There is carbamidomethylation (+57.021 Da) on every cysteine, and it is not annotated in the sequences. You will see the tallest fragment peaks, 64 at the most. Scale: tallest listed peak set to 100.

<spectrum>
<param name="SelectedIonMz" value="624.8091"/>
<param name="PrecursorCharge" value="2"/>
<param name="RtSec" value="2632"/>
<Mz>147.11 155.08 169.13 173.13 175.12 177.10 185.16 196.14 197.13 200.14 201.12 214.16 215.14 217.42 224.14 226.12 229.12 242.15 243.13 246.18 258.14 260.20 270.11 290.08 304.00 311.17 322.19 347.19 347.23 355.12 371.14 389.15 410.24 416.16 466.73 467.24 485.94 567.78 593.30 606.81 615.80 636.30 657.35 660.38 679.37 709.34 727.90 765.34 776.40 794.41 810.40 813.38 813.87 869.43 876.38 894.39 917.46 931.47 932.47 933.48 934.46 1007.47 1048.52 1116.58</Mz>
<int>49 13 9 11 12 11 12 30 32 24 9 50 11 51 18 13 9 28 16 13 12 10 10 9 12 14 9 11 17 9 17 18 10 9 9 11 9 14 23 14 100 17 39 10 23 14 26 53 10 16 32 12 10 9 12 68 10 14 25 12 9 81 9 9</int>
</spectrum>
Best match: QILEECESLK (99%)
Precursor error: -2.5 ppm | Explained intensity: 39% | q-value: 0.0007 | Precursor neutral mass: 1247.604 Da | Residues the ladder does not order: Q1-I2, C6-E7
Annotation:
147.11 → y1
260.20 → y2
347.23 → y3
636.30 → y5
765.34 → y6
894.39 → y7
1007.47 → y8
242.15 → b2
876.38 → y7-H2O
224.14 → b2-H2O
214.16 → a2
615.80 → parent-H2O++

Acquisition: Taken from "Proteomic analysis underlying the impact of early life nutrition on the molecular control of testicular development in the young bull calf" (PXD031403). Origin (species): Bos taurus. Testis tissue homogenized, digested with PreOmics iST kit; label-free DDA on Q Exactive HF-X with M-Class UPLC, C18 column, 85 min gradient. Sample details: material: testes parenchyma. For digestion, trypsin was used. Note that fragmentation was by HCD.